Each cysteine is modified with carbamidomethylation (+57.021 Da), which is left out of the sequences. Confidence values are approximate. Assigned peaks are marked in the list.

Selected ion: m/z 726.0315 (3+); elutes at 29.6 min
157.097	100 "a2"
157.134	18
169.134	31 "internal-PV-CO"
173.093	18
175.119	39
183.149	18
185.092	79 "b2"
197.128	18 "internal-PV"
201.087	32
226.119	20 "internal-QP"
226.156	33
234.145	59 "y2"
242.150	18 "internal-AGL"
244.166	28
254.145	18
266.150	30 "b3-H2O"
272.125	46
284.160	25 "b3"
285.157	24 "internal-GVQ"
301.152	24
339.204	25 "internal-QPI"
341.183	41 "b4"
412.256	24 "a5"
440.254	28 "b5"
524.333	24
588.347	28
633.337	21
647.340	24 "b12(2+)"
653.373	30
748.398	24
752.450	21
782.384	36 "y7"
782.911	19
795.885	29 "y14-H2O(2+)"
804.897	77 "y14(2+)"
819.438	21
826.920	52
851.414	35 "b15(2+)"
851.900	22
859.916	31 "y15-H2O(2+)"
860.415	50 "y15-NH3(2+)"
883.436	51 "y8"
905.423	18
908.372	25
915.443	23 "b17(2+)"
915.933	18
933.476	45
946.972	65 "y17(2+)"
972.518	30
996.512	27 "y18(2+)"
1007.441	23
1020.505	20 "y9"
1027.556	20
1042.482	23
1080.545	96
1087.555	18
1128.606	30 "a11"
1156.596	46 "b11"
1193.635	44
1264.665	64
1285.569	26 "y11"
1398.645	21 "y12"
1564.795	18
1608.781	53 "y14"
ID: SPVGVQPILNEHTFCAGLSK plus a sodium ion in place of a proton (+21.982 Da), site not determined (very likely)
Neutral mass: 2175.073 Da

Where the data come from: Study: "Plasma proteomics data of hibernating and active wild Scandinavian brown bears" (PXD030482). The sample analysed here came from Ursus arctos arctos. Recorded for this sample: material: blood plasma (EDTA); extract: 50K MWCO filter permeate. Digested with trypsin. Fragmentation by HCD; spectra measured on Q Exactive HF.